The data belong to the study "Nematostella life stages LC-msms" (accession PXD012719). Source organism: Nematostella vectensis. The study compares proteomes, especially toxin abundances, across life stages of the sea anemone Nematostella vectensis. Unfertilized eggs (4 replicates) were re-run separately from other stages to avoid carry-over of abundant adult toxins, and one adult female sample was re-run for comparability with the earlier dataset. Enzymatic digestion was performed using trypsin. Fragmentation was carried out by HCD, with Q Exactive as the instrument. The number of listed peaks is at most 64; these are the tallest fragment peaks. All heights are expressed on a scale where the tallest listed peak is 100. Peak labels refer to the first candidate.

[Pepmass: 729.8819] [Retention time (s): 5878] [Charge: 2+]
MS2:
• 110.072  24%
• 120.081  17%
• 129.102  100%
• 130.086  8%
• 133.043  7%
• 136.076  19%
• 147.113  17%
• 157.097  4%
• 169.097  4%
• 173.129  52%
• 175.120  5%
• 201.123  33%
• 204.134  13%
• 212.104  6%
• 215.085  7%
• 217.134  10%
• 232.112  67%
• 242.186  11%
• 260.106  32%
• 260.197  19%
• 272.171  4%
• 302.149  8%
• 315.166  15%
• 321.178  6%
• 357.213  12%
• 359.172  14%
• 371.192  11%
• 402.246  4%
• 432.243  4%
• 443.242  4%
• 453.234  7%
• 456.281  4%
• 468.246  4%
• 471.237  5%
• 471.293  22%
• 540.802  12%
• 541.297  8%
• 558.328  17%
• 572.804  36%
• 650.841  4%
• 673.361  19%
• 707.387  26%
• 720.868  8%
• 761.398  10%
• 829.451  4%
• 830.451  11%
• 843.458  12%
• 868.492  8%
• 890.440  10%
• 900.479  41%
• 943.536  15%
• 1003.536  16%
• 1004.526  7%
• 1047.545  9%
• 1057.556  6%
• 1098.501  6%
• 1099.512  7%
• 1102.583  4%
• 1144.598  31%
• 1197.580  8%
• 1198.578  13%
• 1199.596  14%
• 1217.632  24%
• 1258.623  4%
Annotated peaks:
147.113  y1+
204.134  y2+
471.293  y5+
558.328  y6+
843.458  y9+
900.479  y10+
1047.545  y11+
1144.598  y12+
572.804  y12++
201.123  b2+
315.166  b3+
129.102  y1-H2O+
130.086  y1-NH3+
357.213  y4-NH3+
541.297  y6-NH3+
173.129  a2+
302.149  int PFG
359.172  int NPF
120.081  immonium F
Best candidate: SINPFGLGDSPGLGK - 99%
Mass error: -1.5 ppm | Bond coverage: 9 of 14 | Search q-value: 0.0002 | Source protein: Zinc finger ZPR1-type domain-containing protein (NEMVEDRAFT_v1g186301, A7S6J5) | Protein positions: 350-364 | Species: Nematostella vectensis | Observed mass: 1457.749 Da